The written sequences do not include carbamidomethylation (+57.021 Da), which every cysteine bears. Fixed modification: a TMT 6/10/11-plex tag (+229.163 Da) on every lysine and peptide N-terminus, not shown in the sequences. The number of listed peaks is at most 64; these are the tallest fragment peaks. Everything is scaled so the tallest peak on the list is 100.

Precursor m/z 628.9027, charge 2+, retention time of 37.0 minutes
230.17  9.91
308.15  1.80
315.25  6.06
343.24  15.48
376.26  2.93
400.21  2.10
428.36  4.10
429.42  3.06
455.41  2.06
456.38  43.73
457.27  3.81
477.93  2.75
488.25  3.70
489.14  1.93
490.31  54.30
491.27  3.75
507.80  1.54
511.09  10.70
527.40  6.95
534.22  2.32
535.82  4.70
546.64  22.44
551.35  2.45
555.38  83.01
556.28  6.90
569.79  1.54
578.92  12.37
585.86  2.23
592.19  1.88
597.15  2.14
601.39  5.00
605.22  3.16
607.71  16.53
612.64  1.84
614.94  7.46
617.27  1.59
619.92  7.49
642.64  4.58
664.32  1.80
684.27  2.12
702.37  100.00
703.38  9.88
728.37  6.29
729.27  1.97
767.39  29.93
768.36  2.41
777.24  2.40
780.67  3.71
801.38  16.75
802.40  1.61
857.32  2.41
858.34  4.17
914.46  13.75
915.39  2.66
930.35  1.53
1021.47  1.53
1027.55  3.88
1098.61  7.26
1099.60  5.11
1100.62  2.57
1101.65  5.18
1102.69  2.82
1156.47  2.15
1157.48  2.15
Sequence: LLVPDGGK, probability 99%
Mods: only the fixed ones | Calculated monoisotopic mass: 1255.7906 Da | Error: +0.2 ppm | Matched intensity: 69% | Bonds covered: 5 of 7 | Species: Mus musculus | Neutral mass: 1255.791 Da | Specificity: one end was not made by the enzyme
Fragment ions: y1 = 376.26, y3 = 490.31, y5 = 702.37, y6 = 801.38, y7 = 914.46, b1 = 343.24, b2 = 456.38, b3 = 555.38, b5 = 767.39, y5-H2O = 684.27, a1 = 315.25, a2 = 428.36, a3 = 527.40, p-H2O^2 = 619.92, b2 M+1 = 457.27, y3 M+1 = 491.27, b3 M+1 = 556.28, y5 M+1 = 703.38, b5 M+1 = 768.36, y6 M+1 = 802.40, y7 M+1 = 915.39

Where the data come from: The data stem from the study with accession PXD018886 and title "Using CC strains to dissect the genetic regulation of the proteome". Source organism: Mus musculus. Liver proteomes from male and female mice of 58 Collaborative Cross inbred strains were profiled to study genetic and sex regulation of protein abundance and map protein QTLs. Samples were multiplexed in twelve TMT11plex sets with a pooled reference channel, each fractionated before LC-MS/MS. The sample: material: liver; strain: Collaborative Cross inbred strains (mixed); mixed: 10 Collaborative Cross mice of both sexes plus pooled reference channel. Enzyme: trypsin. MS/MS on Orbitrap Fusion Lumos, fragmentation by CID. Fragment m/z values are accurate only to about 0.5.